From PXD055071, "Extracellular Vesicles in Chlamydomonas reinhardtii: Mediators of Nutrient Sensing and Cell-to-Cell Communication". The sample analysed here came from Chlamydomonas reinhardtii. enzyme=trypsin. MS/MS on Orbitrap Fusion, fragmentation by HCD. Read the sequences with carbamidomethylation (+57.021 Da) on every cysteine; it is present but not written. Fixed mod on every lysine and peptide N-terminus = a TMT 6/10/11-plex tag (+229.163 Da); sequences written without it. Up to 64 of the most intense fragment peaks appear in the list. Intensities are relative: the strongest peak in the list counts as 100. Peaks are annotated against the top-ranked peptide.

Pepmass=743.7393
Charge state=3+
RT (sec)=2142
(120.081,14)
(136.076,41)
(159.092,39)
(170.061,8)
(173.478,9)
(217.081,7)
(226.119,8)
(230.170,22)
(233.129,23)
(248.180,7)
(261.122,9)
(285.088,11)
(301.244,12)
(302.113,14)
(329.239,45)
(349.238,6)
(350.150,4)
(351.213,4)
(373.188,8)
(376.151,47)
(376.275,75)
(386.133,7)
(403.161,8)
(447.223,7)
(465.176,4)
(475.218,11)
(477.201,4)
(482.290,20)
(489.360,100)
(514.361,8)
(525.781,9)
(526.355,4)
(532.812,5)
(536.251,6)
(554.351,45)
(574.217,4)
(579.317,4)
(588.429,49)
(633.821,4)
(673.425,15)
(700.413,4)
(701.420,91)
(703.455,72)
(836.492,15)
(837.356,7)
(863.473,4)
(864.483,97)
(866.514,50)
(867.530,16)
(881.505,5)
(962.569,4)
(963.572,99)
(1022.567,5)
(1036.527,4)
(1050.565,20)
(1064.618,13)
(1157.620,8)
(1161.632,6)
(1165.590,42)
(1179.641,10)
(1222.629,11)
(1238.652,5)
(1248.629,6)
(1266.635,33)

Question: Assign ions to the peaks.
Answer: {"y1": 376.275, "y2": 489.360, "y3": 588.429, "y4": 703.455, "y5": 866.514, "y6": 963.572, "y6²⁺": 482.290, "y7": 1064.618, "y7²⁺": 532.812, "y8": 1179.641, "b1": 329.239, "b3": 554.351, "b4": 701.420, "b5": 864.483, "b6": 1050.565, "b7": 1165.590, "b8": 1266.635, "y8-H2O": 1161.632, "b8-H2O": 1248.629, "a1": 301.244, "a3": 526.355, "a4": 673.425, "a5": 836.492, "a6": 1022.567, "int DT": 217.081, "int PQ": 226.119, "int PY-CO": 233.129, "int PY": 261.122, "int WD": 302.113, "int YW": 350.150, "int PQF": 373.188, "int PYD": 376.151, "int WDT": 403.161, "int YWD": 465.176, "int PYDV": 475.218, "int DTPY": 477.201, "int PQFY": 536.251, "int PQFYWD": 837.356, "immonium F": 120.081, "immonium Y": 136.076, "immonium W": 159.092, "whole tag": 230.170}

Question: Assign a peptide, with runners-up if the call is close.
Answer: VPQFYWDTPYDVLK (near certain, 99%)

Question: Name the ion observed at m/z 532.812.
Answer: m/z 532.812 is labelled y7²⁺, which refers to the last 7 residues (TPYDVLK), charge 2+.

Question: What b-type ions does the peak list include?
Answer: b1, b3, b4, b5, b6, b7 and b8.